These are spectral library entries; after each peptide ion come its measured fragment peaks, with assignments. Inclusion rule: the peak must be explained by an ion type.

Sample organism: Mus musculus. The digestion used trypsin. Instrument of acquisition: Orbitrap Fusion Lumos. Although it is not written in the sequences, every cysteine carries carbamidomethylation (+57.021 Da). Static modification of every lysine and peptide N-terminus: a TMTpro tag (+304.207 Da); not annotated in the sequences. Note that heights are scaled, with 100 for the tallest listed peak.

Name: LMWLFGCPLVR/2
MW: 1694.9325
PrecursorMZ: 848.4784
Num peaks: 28
112.0872 11 imm R-NH3
120.0814 36 imm F
158.0939 14 y1-NH3
175.1198 85 y1
183.1506 26 internal PL-CO
211.1460 32 internal PL
257.1620 15 y2-NH3
290.1316 12 internal MW-CO
305.2167 44 cleaved tag
310.2139 24 internal PLV
318.1280 14 internal MW
365.1317 18 internal FGC
371.1763 26 internal CPL
390.3053 45 a1
418.2997 100 b1
467.2988 65 y4-NH3
484.3258 54 y4
521.3527 16 a2
549.3424 65 b2
701.3806 48 y6
707.4266 26 a3
735.4211 74 b3
831.4254 16 y7-NH3
961.5345 58 y8
995.5637 24 b5
1147.6136 66 y9
1212.6385 13 b7
1278.6492 84 y10
Probability: 99%

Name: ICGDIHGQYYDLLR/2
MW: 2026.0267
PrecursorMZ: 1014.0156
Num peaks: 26
110.0716 37 imm H
158.0935 12 y1-NH3
175.1198 75 y1
271.1771 10 y2-NH3
288.2050 12 y2
305.2152 75 cleaved tag
323.1483 12 internal HGQ
333.0884 12 internal CGD
390.3042 64 a1
401.2893 100 y3
418.3001 81 b1
516.3169 15 y4
529.2739 9 b7++
578.3345 8 b2
593.3029 21 b8++
750.3815 77 b4
813.8912 24 b11++
842.4438 16 y6
863.4636 26 b5
970.5055 10 y7
1000.5344 12 b6
1027.5222 45 y8
1164.5781 37 y9
1277.6698 91 y10
1449.7289 15 y12
1609.7502 22 y13
Probability: 90%

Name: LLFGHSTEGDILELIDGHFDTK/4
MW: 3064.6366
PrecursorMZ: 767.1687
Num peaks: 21
110.0717 100 imm H
120.0817 19 imm F
167.0932 8 internal GH-CO
195.0893 12 internal GH
390.3043 7 a1
418.2994 13 b1
451.3221 17 y1
471.2862 8 b6-H2O++
480.2849 12 b6++
531.3857 22 b2
552.3691 18 y2
667.4006 22 y3
672.3504 14 b10-H2O++
678.4582 12 b3
681.3546 55 b10++
735.4736 48 b4
737.9023 13 b11++
785.4354 7 b12-H2O++
794.4464 9 b12++
814.4654 28 y4
1123.5771 9 y7
Probability: 99%